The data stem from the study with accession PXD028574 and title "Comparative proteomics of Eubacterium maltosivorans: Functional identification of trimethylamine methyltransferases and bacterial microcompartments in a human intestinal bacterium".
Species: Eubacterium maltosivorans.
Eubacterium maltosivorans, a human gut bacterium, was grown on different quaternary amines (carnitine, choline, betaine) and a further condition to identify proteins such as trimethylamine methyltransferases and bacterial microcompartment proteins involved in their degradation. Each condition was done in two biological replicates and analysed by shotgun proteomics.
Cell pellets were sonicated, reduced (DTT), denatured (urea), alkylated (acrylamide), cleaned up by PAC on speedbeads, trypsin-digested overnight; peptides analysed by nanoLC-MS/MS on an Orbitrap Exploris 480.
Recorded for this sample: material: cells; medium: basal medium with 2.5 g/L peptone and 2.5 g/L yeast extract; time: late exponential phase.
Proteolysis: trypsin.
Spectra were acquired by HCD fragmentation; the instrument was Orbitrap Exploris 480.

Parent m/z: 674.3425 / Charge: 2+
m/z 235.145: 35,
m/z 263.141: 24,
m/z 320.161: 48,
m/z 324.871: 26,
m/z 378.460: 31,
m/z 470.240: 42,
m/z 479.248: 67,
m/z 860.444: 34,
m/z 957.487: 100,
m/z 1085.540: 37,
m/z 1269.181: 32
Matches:
1. VYGAPHTGYINR (prob. 0.90)
Mods: none; Precursor error: -2.0 ppm; Matched intensity: 81%; Bonds covered: 4 of 11; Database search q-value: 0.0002; From protein: Glucose-1-phosphate adenylyltransferase subunit GlgD (glgD, A0A4P9C804); Taxon: Eubacterium maltosivorans
Identified fragments: a2 (235.145) | b2 (263.141) | b3 (320.161) | b5-18 (470.240) | y8^2+ (479.248) | y7 (860.444) | y8 (957.487) | y10 (1085.540)